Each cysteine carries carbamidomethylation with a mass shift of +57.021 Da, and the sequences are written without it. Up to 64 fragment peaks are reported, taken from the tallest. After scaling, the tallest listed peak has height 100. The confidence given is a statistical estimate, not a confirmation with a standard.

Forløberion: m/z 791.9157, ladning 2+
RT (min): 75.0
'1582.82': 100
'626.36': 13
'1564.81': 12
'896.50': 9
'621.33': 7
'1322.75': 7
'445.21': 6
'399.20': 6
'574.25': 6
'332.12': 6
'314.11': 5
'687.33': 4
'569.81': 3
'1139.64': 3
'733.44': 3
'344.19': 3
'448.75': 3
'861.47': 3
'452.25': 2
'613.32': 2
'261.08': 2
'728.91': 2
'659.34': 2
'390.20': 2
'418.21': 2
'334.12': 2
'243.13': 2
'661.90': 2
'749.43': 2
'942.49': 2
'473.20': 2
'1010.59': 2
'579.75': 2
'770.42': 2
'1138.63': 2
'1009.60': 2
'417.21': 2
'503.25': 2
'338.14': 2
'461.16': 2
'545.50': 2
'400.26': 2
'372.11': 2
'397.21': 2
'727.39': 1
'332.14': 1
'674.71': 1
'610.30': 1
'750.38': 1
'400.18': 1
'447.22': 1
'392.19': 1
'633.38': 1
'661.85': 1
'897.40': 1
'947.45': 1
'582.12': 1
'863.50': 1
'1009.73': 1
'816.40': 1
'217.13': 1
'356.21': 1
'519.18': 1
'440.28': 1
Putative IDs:
#1 EMAIELFKPFVMK [firm, 99%]
Molecular formula: C75H119N15O18S2
Error: -8.2 ppm
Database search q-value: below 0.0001
Order not shown by the fragments: P9-K13
Fragment annotation: 314.11 b3-H2O, 390.20 internal ELF, 445.21 b4, 574.25 b5, 621.33 y5, 626.36 y10(2+), 659.34 a6, 687.33 b6, 727.39 y12(2+), 749.43 y6, 816.40 b7-H2O, 896.50 y7, 1009.60 y8, 1138.63 y9, 1322.75 y11, 1582.82 prec

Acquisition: Digestion: trypsin.